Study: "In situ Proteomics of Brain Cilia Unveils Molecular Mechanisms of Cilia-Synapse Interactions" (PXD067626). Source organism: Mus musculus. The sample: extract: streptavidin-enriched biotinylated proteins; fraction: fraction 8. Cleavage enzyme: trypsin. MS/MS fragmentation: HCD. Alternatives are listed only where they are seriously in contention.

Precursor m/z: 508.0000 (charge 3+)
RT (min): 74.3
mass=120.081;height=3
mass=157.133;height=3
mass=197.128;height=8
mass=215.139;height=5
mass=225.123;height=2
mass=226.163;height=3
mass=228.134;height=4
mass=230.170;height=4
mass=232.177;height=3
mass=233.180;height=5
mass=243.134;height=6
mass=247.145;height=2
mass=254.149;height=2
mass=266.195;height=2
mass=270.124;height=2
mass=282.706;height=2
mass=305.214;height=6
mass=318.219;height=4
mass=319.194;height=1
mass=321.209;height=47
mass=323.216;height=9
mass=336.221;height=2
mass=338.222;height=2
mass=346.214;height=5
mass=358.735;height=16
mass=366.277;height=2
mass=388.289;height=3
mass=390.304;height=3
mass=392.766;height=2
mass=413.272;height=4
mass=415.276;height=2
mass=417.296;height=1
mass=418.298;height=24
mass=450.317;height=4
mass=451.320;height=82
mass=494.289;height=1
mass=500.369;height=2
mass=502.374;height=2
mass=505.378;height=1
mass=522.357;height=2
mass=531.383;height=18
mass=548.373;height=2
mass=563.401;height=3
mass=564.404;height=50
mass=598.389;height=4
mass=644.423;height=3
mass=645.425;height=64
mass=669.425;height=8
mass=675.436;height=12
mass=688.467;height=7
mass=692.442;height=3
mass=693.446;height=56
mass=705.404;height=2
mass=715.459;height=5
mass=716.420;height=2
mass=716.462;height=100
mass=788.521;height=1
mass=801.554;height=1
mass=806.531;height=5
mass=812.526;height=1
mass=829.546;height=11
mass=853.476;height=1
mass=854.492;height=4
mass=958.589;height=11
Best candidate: (+304.21)-LINAIELK(+304.21) (near certain)
Precursor error: -0.4 ppm | Bonds covered: 7 of 7 | Source protein: Methionine--tRNA ligase, cytoplasmic (Mars1, Q68FL6)
Identified fragments: [(716.462, "b4"), (451.320, "y1"), (645.425, "b3"), (693.446, "y3"), (564.404, "y2"), (418.298, "b1"), (531.383, "b2"), (675.436, "y3-H2O"), (958.589, "b6"), (829.546, "b5"), (688.467, "a4"), (243.134, "internal IE"), (305.214, "tag ion"), (806.531, "y4"), (215.139, "internal IE-CO"), (228.134, "internal IN"), (226.163, "y1^2+"), (390.304, "a1"), (225.123, "internal IE-H2O"), (282.706, "y2^2+"), (338.222, "y3-H2O^2+"), (788.521, "y4-H2O"), (812.526, "b5-NH3"), (801.554, "a5")]